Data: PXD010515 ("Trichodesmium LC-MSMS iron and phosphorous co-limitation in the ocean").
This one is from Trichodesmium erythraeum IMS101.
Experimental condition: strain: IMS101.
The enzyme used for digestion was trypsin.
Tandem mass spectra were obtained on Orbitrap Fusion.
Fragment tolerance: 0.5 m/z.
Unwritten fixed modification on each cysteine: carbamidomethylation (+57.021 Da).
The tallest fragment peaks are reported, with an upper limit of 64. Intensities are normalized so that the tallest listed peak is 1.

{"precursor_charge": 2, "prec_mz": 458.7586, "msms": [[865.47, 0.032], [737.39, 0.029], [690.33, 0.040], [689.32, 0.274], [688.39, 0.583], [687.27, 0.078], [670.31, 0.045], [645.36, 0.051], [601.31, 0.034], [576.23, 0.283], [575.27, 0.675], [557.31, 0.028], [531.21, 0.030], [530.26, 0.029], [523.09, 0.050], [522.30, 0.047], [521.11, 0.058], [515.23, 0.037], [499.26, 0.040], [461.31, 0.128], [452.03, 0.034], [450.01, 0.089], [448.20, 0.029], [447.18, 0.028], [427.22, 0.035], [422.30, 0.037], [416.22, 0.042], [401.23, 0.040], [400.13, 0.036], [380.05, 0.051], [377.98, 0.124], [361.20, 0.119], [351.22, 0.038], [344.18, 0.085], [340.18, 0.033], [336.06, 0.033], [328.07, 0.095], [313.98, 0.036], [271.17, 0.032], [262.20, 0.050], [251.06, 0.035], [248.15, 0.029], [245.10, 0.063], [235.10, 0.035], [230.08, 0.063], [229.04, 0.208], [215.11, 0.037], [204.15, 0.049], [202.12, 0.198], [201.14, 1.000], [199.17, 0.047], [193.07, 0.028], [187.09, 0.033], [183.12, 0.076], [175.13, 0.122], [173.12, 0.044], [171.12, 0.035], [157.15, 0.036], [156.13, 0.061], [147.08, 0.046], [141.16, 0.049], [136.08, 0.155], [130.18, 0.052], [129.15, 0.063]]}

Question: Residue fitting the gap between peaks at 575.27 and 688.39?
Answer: Peak-to-peak difference 113.12; matches leucine or isoleucine (L/I), residue mass 113.08.

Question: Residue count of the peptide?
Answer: It contains 8 residues.

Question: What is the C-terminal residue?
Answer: Arginine (R)

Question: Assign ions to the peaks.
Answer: 175.13: y(1), 262.20: y(2), 361.20: y(3), 575.27: y(5), 688.39: y(6), 229.04: b(2), 245.10: y(2)-NH3, 344.18: y(3)-NH3, 557.31: y(5)-H2O, 670.31: y(6)-H2O, 201.14: a(2), 450.01: precursor-H2O++, 576.23: y(5) isotope, 689.32: y(6) isotope

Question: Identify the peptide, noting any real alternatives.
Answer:
1. DIIDVVSR (0.99)

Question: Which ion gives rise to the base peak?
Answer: Assignment for m/z 201.14: a(2), i.e. the first 2 residues (DI), charge 1+, minus CO.

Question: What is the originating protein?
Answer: Cell division topological specificity factor (minE, Q10Z39), residues 47 to 54.